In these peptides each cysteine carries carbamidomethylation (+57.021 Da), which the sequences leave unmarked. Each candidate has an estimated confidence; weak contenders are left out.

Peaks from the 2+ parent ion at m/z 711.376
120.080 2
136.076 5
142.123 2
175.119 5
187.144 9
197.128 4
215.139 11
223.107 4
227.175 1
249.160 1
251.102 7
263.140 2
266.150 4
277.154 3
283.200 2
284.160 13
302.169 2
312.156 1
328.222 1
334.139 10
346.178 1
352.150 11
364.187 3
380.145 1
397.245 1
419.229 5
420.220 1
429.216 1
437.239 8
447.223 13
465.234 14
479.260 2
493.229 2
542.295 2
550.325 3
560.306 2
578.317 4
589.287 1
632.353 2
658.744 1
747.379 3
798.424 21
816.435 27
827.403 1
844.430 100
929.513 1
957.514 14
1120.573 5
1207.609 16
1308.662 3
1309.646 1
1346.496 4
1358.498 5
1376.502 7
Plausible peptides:
  ITSYLPS[Formyl]GGPFVR (prob. 90%)
Modifications: formylation on S7 | Chemical formula: C66H100N16O19 | Calculated monoisotopic mass: 1420.7351 Da | Matched intensity: 74% | Residues whose order the peaks leave open: G8-V12
Fragment ions: 120.080 imm F, 136.076 imm Y, 175.119 y1, 187.144 a2, 197.128 b2-18, 215.139 b2, 223.107 int. SY-28, 249.160 int. YL-28, 251.102 int. SY, 277.154 int. YL, 284.160 b3-18, 302.169 b3, 334.139 int. TSY-18, 346.178 int. SYL-18, 352.150 int. TSY, 364.187 int. SYL, 437.239 a4, 447.223 b4-18, 465.234 b4, 479.260 y9^2, 550.325 a5, 560.306 b5-18, 578.317 b5, 632.353 y6, 747.379 y7, 827.403 y8-17, 844.430 y8, 957.514 y9, 1120.573 y10, 1207.609 y11, 1308.662 y12

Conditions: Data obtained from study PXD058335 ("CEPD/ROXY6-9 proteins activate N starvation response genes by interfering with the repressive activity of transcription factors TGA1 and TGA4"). The sample comes from Arabidopsis thaliana. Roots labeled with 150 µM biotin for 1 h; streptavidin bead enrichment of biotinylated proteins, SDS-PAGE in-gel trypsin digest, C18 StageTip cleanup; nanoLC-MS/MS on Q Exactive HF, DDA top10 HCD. Sample conditions: strain: Col-0; material: root; treatment: biotin 150 µM, 1 h; extract: streptavidin pull-down of biotinylated proteins. Digest: trypsin. Acquisition was done on Q Exactive HF. Fragment m/z values are singly charged equivalents where a charge could be assigned, and as recorded otherwise.